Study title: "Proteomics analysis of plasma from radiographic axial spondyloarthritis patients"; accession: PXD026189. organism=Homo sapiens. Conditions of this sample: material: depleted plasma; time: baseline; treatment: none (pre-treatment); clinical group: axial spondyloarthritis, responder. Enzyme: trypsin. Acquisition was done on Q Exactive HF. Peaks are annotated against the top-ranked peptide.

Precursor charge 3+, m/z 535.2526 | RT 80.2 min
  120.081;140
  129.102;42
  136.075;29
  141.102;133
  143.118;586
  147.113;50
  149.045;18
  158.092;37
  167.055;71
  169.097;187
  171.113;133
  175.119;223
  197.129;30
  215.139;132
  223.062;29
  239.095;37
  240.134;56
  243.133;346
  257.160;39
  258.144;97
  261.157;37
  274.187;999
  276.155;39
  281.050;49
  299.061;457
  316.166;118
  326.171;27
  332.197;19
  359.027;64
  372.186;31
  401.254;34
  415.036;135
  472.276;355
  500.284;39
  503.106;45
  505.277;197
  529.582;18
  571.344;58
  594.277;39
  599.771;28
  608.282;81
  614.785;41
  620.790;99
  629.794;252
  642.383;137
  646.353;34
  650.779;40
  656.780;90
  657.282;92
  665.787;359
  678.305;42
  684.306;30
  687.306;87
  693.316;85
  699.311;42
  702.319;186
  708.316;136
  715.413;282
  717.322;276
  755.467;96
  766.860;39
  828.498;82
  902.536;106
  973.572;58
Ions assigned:
175.119	y1 +R
274.187	y2 +V
684.306	y6
608.282	y11++
717.322	y13++ +SM
766.860	y14++ +V
171.113	b2 +AV
258.144	b3 +S
158.092	y1-NH3
257.160	y2-NH3
599.771	y11-NH3++
708.316	y13-H2O++
240.134	b3-H2O
702.319	b7-H2O
143.118	a2
529.582	prec-NH3+++
120.081	immonium F
Best hit: AVSMPSFSILGSDVR with a calcium ion in place of two protons (+37.947 Da); the site is not settled (probable)
Organism: Homo sapiens